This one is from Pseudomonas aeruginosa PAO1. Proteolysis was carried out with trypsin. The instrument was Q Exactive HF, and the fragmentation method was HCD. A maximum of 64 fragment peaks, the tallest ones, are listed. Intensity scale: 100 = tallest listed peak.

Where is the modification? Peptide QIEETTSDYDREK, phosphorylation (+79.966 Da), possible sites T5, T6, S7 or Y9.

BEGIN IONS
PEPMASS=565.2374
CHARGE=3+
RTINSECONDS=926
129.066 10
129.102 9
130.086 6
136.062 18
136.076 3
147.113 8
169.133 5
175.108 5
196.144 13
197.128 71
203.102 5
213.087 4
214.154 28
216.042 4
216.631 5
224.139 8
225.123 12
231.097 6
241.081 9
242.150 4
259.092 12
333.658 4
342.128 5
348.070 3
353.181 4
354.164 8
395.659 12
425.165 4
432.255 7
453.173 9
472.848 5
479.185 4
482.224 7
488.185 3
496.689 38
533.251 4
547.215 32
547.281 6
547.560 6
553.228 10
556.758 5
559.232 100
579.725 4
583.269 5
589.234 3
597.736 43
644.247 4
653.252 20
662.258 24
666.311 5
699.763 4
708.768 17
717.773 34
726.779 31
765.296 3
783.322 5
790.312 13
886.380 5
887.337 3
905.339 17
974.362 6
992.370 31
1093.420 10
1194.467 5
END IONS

The modification is on Y9: QIEETTSDY[Phospho]DREK. Looking at y5²⁺ at 395.659, y5 at 790.312 and y6 at 905.339, the match is with Y9, not with S7. Y9, not T6, is consistent with y7²⁺ at 496.689, y6 at 905.339 and y7 at 992.370. y7²⁺ at 496.689, y8²⁺ at 547.215 and y7 at 992.370 will fit Y9 but will not fit T5.

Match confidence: very high
Fragment assignments: 559.23 precursor-H2O³⁺; 597.74 y9²⁺; 496.69 y7²⁺; 717.77 y11-H2O²⁺; 547.22 y8²⁺; 726.78 y11²⁺; 992.37 y7; 214.15 a2; 662.26 y10²⁺; 653.25 y10-H2O²⁺; 905.34 y6; 790.31 y5; 225.12 b2-NH3; 395.66 y5²⁺; 259.09 int. EE; 1093.42 y8; 129.10 y1-H2O; 241.08 int. EE-H2O; 453.17 y6²⁺; 147.11 y1; 224.14 b2-H2O; 354.16 b3-NH3; 482.22 b4-H2O; 432.26 y3; 130.09 y1-NH3; 231.10 int. ET; 547.28 y4; 974.36 y7-H2O; 583.27 b5-H2O; 203.10 int. TT; 216.63 y3²⁺; 1194.47 y9; 783.32 y12²⁺; 175.11 int. TT-CO; 886.38 b8-H2O; 242.15 b2; 353.18 b3-H2O; 213.09 int. ET-H2O; 216.04 imm(Y(ph)); 136.08 imm(Y); 765.30 b12-H2O²⁺